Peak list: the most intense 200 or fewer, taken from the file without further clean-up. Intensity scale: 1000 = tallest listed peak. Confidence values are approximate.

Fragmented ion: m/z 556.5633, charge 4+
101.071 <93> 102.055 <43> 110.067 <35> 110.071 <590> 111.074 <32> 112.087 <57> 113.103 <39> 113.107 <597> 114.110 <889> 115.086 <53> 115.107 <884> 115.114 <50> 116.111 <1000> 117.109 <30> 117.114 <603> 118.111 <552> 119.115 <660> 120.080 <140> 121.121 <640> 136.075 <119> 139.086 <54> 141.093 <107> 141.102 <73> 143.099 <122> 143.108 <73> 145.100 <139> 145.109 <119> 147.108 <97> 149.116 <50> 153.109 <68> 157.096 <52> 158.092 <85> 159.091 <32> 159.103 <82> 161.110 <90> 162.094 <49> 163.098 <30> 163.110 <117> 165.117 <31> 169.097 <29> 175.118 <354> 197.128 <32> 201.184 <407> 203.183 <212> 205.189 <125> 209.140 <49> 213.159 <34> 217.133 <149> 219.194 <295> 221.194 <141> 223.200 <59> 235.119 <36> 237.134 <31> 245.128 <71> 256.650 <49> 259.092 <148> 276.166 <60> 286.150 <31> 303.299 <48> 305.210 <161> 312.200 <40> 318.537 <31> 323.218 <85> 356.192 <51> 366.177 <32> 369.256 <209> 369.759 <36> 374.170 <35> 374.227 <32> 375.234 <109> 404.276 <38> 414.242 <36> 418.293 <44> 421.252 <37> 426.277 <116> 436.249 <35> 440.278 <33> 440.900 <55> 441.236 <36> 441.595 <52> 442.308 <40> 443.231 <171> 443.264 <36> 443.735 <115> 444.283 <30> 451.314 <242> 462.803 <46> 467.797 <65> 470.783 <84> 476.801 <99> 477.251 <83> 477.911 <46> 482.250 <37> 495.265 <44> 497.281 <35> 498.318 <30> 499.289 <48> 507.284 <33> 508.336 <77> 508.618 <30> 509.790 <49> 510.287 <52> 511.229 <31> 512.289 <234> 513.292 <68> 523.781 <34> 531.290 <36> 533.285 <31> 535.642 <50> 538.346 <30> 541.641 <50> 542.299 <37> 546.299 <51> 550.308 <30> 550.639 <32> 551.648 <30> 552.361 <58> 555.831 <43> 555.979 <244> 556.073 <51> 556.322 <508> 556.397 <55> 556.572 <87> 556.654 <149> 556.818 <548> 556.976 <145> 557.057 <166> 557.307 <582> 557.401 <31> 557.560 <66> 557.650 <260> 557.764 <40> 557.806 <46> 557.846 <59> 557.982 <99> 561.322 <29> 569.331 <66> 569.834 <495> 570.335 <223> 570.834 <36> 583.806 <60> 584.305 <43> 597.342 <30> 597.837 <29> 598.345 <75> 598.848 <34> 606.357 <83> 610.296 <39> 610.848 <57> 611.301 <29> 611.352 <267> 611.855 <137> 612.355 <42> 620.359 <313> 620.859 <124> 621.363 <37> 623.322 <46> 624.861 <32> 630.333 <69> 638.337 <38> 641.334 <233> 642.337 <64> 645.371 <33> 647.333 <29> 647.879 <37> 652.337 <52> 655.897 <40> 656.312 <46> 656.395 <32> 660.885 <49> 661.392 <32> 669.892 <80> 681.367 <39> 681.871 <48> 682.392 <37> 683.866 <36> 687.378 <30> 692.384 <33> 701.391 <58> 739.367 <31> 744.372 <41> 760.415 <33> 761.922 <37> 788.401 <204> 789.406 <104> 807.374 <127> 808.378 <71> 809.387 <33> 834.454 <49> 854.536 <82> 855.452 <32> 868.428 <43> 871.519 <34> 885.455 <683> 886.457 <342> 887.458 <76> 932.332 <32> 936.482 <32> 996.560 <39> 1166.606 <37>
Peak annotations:
102.055,E immonium
110.071,H immonium
111.074,H immonium 13C
112.087,R-NH3 immonium
113.103,tag reporter
113.107,tag reporter
114.110,tag reporter
115.107,tag reporter
115.114,tag reporter
116.111,tag reporter
117.109,tag reporter
117.114,tag reporter
118.111,tag reporter
119.115,tag reporter
121.121,tag reporter
158.092,y1-NH3
175.118,y1
197.128,int VP
209.140,int HV-CO
217.133,int PF-CO
237.134,int HV
245.128,int PF
256.650,y4 2+
276.166,y2
305.210,cleaved tag
366.177,int EHV
369.256,b1 2+
369.759,b1 2+ 13C
374.170,int PFE
375.234,y3
426.277,b2 2+
443.231,y7 2+
443.735,y7 2+ 13C
467.797,b3-H2O 2+
476.801,b3 2+
495.265,y4-NH3
511.229,int PFEH
512.289,y4
513.292,y4 13C
561.322,b5-NH3 2+
569.834,b5 2+
570.335,b5 2+ 13C
570.834,b5 2+ 13C2
610.296,int PFEHV
611.301,int PFEHV 13C
611.352,b6-H2O 2+
611.855,b6-H2O 2+ 13C
612.355,b6-H2O 2+ 13C2
620.359,b6 2+
620.859,b6 2+ 13C
621.363,b6 2+ 13C2
623.322,y5-H2O
641.334,y5
642.337,y5 13C
660.885,b7-H2O 2+
661.392,b7-H2O 2+ 13C
669.892,b7 2+
788.401,y6
789.406,y6 13C
868.428,y7-NH3
885.455,y7
886.457,y7 13C
887.458,y7 13C2
Interpretation: (itraq8)-K(itraq8)NTADTVPFEHVTR
Probability correct: 99%
Close rivals: none
Modifications: an iTRAQ 8-plex tag on the N-terminus and an iTRAQ 8-plex tag on K1 | Calculated mass: 2222.2269 Da | Precursor mass error: -1.3 ppm | Bond coverage: 12 of 13 | Order taken from the database: A4-D5

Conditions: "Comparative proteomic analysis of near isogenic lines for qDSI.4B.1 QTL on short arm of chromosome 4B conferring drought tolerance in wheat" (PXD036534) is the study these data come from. organism=Triticum aestivum. Sample details: strain: near-isogenic line pair qDSI.4B.1-8; material: flag leaf; time: 7 days after anthesis; fraction: 8. Proteins were proteolysed with trypsin. The mass spectrometer was Q Exactive HF.